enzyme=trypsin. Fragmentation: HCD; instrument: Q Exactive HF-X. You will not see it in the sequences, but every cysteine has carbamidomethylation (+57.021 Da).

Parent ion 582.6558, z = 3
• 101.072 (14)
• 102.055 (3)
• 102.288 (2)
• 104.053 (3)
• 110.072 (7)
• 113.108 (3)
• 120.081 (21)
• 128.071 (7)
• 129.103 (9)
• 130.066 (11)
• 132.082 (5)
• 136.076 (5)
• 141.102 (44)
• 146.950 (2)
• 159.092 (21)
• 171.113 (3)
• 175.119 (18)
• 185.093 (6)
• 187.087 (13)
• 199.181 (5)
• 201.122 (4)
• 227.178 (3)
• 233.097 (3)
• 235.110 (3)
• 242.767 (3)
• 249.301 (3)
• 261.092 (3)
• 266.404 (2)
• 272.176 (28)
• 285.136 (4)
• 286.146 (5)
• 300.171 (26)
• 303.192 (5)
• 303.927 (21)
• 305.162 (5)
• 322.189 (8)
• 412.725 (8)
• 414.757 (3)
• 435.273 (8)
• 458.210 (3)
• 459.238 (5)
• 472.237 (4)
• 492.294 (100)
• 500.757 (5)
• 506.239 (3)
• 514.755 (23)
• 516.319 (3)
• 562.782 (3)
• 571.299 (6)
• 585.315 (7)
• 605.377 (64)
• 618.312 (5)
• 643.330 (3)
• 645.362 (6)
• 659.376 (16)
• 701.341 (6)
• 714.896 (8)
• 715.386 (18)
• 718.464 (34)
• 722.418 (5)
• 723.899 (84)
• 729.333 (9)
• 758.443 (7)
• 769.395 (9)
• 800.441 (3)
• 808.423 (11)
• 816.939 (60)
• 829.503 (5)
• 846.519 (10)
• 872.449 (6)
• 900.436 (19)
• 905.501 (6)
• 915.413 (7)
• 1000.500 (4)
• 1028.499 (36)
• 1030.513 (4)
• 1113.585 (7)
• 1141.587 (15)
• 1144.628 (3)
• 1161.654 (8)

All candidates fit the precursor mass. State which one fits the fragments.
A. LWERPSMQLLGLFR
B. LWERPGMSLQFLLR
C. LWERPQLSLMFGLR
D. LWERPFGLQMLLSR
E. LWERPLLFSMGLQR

Choose A, LWERPSMQLLGLFR. b and y ions matched: 20 for A, 7 for B, 8 for C, 7 for D and 7 for E.

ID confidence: 0.99
Assigned peaks:
| m/z | ion |
|---|---|
| 175.119 | y1 |
| 322.189 | y2 |
| 435.273 | y3 |
| 492.294 | y4 |
| 605.377 | y5 |
| 303.192 | y5++ |
| 718.464 | y6 |
| 846.519 | y7 |
| 1161.654 | y10 |
| 659.376 | y11++ |
| 723.899 | y12++ |
| 816.939 | y13++ |
| 300.171 | b2 |
| 585.315 | b4 |
| 769.395 | b6 |
| 900.436 | b7 |
| 1028.499 | b8 |
| 514.755 | b8++ |
| 1141.587 | b9 |
| 571.299 | b9++ |
| 305.162 | y2-NH3 |
| 829.503 | y7-NH3 |
| 1144.628 | y10-NH3 |
| 714.896 | y12-H2O++ |
| 715.386 | y12-NH3++ |
| 808.423 | y13-NH3++ |
| 506.239 | b8-NH3++ |
| 562.782 | b9-NH3++ |
| 272.176 | a2 |
| 872.449 | a7 |
| 1000.500 | a8 |
| 1113.585 | a9 |
| 171.113 | internal-LG |
| 185.093 | internal-PS |
| 199.181 | internal-LL-CO |
| 227.178 | internal-LL |
| 472.237 | internal-RPSM |
| 101.072 | immonium Q |
| 102.055 | immonium E |
| 104.053 | immonium M |
| 120.081 | immonium F |
| 159.092 | immonium W |